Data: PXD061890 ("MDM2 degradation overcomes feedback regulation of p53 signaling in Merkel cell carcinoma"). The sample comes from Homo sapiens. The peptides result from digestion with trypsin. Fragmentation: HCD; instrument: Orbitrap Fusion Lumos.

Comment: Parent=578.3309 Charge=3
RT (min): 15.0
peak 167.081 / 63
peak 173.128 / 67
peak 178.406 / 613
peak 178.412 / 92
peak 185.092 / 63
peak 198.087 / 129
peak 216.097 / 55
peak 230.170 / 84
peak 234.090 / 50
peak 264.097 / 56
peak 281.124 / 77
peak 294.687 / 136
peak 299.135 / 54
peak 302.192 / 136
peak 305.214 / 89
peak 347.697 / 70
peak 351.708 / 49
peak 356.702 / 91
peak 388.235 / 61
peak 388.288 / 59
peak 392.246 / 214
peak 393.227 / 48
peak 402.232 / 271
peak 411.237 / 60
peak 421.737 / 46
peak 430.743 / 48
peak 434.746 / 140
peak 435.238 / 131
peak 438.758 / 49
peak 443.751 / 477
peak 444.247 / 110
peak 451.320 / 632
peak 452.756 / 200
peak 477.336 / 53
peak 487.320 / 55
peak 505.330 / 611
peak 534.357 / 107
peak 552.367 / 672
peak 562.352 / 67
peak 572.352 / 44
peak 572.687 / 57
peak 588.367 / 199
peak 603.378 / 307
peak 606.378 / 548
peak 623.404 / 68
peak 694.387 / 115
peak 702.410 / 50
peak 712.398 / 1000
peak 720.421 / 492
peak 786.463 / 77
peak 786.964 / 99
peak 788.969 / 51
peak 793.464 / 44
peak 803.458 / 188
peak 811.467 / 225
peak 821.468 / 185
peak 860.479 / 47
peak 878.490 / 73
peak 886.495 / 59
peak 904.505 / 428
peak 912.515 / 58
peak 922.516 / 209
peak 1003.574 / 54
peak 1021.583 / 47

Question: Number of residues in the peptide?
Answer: Number of residues: 10.

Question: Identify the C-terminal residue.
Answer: K, lysine.

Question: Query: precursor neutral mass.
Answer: 1731.971 Da, i.e. (m/z − 1.00728) × 3.

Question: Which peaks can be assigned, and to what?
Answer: 451.320 [y1 +K[TMTpro]]; 552.367 [y2 +T]; 712.398 [y3 +C[Carbamidomethyl]]; 356.702 [y3(2+)]; 811.467 [y4 +V]; 912.515 [y5 +T]; 392.246 [b1 +[TMTpro]-S]; 505.330 [b2 +I]; 606.378 [b3 +T]; 720.421 [b4 +N]; 821.468 [b5 +T]; 922.516 [b6 +T]; 1021.583 [b7 +V]; 534.357 [y2-H2O]; 694.387 [y3-H2O]; 347.697 [y3-H2O(2+)]; 487.320 [b2-H2O]; 588.367 [b3-H2O]; 702.410 [b4-H2O]; 803.458 [b5-H2O]; 904.505 [b6-H2O]; 1003.574 [b7-H2O]; 477.336 [a2]; 198.087 [internal-TN-H2O]; 216.097 [internal-TN]; 305.214 [whole tag]

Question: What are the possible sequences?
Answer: [TMTpro]-SITNTTVC[Carbamidomethyl]TK[TMTpro]
Assignment confidence: 99%

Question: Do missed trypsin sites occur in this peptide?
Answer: No missed sites.

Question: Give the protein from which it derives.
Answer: Splicing factor 1 (SF1, Q15637), residues 272 to 281.

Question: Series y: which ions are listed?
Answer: y1, y2, y3, y4 and y5.

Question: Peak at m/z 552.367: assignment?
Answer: m/z 552.367, ion y2, the last 2 residues (TK), charge 1+.